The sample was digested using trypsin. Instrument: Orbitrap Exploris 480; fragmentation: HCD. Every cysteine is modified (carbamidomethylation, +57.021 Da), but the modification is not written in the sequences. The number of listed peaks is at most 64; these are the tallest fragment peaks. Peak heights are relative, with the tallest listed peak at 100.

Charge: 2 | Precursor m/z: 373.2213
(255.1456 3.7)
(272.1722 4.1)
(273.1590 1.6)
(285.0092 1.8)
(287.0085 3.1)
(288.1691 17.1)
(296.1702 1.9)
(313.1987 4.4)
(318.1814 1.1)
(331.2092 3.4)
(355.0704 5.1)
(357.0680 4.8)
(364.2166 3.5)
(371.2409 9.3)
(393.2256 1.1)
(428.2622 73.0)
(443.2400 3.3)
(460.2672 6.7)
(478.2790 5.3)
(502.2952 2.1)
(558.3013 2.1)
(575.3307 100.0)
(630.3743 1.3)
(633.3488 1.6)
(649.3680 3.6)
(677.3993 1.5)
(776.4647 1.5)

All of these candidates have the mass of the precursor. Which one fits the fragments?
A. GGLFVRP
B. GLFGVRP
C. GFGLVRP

Best fit: B
b and y ions that find a matching peak: 3 for A, 7 for B and 3 for C.

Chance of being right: 99%
Fragment ions:
255.1456	y2-NH3
272.1722	y2
288.1691	y5++
313.1987	int GVR
318.1814	b3
364.2166	parent-H2O++
371.2409	y3
428.2622	y4
460.2672	int FGVR
558.3013	y5-NH3
575.3307	y5
630.3743	b6